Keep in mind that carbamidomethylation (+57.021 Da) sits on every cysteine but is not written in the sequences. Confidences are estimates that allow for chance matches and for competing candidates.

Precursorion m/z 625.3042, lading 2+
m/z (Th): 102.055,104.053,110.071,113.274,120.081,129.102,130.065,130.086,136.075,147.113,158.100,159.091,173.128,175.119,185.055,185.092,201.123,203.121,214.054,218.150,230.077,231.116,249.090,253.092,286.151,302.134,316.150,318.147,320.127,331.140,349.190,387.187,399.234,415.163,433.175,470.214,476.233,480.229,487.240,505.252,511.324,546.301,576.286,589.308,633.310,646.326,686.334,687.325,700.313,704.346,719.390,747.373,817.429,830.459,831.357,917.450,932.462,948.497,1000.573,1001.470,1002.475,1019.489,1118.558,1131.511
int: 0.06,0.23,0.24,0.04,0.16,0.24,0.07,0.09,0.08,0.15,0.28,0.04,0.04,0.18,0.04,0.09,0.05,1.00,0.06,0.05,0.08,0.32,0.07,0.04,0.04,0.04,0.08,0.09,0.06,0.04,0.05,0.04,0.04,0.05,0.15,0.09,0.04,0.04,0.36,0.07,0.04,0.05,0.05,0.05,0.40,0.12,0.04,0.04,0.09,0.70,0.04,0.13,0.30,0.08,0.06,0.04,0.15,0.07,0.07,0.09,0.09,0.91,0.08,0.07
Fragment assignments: 104.053: imm. M; 159.091: imm. W; 175.119: y1; 203.121: a2; 231.116: b2; 286.151: y2-NH3; 302.134: internal VSD; 316.150: internal SDI; 318.147: b3; 331.140: internal W[Oxidation]Q; 387.187: internal SDIA; 415.163: b4-H2O; 433.175: b4; 487.240: y3-H2O; 505.252: y3; 576.286: y4; 633.310: y5; 687.325: y6-NH3; 704.346: y6; 817.429: y7; 932.462: y8; 1001.470: y9-H2O; 1002.475: y9-H2O iso1; 1019.489: y9; 1118.558: y10
Plausible peptides:
1. MVSDIAGAW[Oxidation]QR: 75%
Measured neutral mass: 1248.594 Da

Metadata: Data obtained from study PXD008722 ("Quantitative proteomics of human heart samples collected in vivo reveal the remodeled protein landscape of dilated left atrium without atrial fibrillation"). The sample was taken from Homo sapiens. Recorded for this sample: material: right atrium biopsy; clinical group: mitral valve regurgitation; fraction: 6. Peptides were generated by digestion with trypsin. MS/MS on Q Exactive, fragmentation by HCD.